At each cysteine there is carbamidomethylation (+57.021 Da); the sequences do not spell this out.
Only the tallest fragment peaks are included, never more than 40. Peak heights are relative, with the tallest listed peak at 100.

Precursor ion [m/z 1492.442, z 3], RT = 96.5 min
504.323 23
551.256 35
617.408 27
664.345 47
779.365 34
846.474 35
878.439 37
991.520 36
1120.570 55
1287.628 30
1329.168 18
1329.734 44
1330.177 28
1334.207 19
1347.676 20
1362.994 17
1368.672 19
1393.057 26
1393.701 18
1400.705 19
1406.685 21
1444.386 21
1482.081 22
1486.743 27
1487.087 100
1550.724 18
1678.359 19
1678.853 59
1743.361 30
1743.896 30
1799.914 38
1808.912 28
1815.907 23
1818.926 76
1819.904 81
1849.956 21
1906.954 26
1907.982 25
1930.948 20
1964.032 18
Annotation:
mz,ion
504.32,y4
617.41,y5 +I
846.47,y7 +ND
1818.93,y16
1334.21,y24^2
1678.36,y30^2
551.26,b5
664.35,b6 +I
779.37,b7 +D
878.44,b8 +V
991.52,b9 +L
1120.57,b10 +E
1808.91,b16
1329.17,b24^2
1486.74,parent-NH3^3
1487.09,parent-NH3^3 13C
1678.85,y30^2 13C
Proposed peptide: LGEHNIDVLEGNEQFINAAKIITHPNFNGNTLDNDIMLIK - highly likely
Molecular formula: C197H312N54O63S
Calculated monoisotopic mass: 4474.2591 Da
Species: Sus scrofa
Order taken from the database: L1-N5, G11-I16, N17-H24, P25-D33, N34-D35, M37-K40

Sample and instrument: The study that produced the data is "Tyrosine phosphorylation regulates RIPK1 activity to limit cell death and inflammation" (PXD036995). Taxonomy: Homo sapiens. The proteins had been digested by trypsin. MS2 spectra: HCD, acquired on Orbitrap Fusion.